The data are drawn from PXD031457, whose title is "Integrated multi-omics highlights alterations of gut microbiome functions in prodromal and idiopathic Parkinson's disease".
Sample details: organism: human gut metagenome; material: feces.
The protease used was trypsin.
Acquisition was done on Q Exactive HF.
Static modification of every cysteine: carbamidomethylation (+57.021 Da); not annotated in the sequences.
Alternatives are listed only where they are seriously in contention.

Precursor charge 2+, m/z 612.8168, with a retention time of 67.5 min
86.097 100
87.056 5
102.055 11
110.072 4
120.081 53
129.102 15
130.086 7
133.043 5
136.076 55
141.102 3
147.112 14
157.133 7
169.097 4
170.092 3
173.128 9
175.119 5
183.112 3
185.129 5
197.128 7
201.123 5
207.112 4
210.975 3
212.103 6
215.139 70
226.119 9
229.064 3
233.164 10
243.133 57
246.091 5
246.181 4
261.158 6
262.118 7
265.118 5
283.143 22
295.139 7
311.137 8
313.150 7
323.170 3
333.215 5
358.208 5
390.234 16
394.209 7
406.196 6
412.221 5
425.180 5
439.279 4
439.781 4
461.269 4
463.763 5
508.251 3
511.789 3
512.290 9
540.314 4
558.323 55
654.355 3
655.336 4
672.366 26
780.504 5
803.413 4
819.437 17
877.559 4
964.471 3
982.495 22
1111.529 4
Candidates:
1) LEYFNPAGSVK (99%)
Monoisotopic mass: 1223.6186 Da
Intensity explained: 80%
Backbone bonds with an ion: 10 of 10
Residues the ladder does not order: none
Peaks accounted for:
86.097 100 imm L/I
87.056 5 imm N
102.055 11 imm E
110.072 4 ?
120.081 53 imm F
129.102 15 y1-H2O+
130.086 7 y1-NH3+
133.043 5 ?
136.076 55 imm Y
141.102 3 internal PA-CO
147.112 14 y1+
157.133 7 ?
169.097 4 internal PA
170.092 3 ?
173.128 9 ?
175.119 5 ?
183.112 3 ?
185.129 5 ?
197.128 7 ?
201.123 5 ?
207.112 4 ?
210.975 3 ?
212.103 6 internal NP
215.139 70 a2+
226.119 9 internal PAG
229.064 3 ?
233.164 10 ?
243.133 57 b2+
246.091 5 ?
246.181 4 y2+
261.158 6 ?
262.118 7 internal FN
265.118 5 ?
283.143 22 internal YF-CO
295.139 7 ?
311.137 8 internal YF
313.150 7 internal PAGS
323.170 3 ?
333.215 5 y3+
358.208 5 ?
390.234 16 y4+
394.209 7 ?
406.196 6 b3+
412.221 5 internal PAGSV
425.180 5 internal YFN
439.279 4 ?
439.781 4 ?
461.269 4 y5+
463.763 5 ?
508.251 3 ?
511.789 3 ?
512.290 9 ?
540.314 4 y6-H2O+
558.323 55 y6+
654.355 3 y7-H2O+
655.336 4 y7-NH3+
672.366 26 y7+
780.504 5 ?
803.413 4 ?
819.437 17 y8+
877.559 4 ?
964.471 3 ?
982.495 22 y9+
1111.529 4 y10+